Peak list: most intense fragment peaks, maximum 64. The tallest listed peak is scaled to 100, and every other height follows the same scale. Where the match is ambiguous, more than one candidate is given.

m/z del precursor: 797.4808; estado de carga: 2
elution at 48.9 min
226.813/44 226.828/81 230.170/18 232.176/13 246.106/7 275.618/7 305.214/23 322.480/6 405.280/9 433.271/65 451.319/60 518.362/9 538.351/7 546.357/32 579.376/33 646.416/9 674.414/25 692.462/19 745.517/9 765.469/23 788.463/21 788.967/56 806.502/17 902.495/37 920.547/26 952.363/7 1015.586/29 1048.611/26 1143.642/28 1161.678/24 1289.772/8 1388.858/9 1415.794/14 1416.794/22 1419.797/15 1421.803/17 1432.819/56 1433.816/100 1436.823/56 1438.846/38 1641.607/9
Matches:
  [+304.2071]-QLQNNLQK[+304.2071] | 0.99
Molecular formula: C57[13C]14H122N16[15N]4O20; Monoisotopic mass: 1592.9495 Da; Intensity explained: 49%; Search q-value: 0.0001; Protein: Uncharacterized protein (Bd1324, Q6MND4); Species: Bdellovibrio bacteriovorus; Neutral mass: 1592.947 Da
Assignments: 451.319 y1 +K[+304.2071]; 579.376 y2 +Q; 692.462 y3 +L; 806.502 y4 +N; 920.547 y5 +N; 1048.611 y6 +Q; 1161.678 y7 +L; 433.271 b1 +[+304.2071]-Q; 546.357 b2 +L; 674.414 b3 +Q; 788.463 b4 +N; 902.495 b5 +N; 1015.586 b6 +L; 1143.642 b7 +Q; 405.280 a1; 518.362 a2; 646.416 a3; 788.967 parent-NH3 2+; 305.214 cleaved tag

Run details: organism=Bdellovibrio bacteriovorus HD100. The sample: strain: HD100 and K-12 MG1655; material: cell pellet; genotype: wild type; medium: Ca/HEPES buffer. Digestion enzyme: trypsin. Measurements were performed with Orbitrap Fusion Lumos as the instrument.